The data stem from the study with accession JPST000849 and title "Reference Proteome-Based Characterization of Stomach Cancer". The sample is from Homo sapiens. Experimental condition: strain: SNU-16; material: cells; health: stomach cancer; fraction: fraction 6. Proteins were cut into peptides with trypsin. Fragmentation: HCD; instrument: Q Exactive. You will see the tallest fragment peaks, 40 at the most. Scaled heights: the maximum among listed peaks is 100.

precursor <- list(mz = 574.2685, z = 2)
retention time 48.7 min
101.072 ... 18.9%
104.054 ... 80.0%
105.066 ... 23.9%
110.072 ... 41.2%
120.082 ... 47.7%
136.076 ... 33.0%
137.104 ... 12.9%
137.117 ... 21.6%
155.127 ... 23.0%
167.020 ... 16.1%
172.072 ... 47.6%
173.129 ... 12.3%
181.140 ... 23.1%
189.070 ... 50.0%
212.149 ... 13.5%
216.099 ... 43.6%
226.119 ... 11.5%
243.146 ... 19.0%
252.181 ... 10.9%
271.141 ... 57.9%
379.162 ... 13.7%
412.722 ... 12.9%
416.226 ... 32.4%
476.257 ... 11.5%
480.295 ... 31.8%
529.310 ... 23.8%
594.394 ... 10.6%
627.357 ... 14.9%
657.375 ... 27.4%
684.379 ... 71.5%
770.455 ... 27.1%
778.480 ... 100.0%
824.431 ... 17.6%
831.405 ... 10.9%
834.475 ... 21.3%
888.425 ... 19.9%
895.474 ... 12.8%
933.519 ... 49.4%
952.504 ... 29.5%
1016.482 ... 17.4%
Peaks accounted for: 181.140 [y1 +R[Label:13C(6)]]; 480.295 [y4 +GLE]; 627.357 [y5 +F]; 684.379 [y6 +G]; 831.405 [y7 +M[Oxidation]]; 888.425 [y8 +G]; 1016.482 [y10 +GA]; 189.070 [b2 +MG]; 895.474 [y9-CH4SO]; 104.054 [imm M]; 120.082 [imm F]
First choice: MGAGM[Oxidation]GFGLER[Label:13C(6)]
Assignment confidence: probable, 90%
Mods: oxidation on M5 and a heavy SILAC label on R11 | Chemical formula: C41[13C]6H76N14O15S2 | Explained intensity: 33% | Bond coverage: 8 of 10 | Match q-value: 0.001 | Protein match: Heterogeneous nuclear ribonucleoprotein M (HNRNPM, P52272) | Protein positions: 486-496 | Neutral mass: 1146.522 Da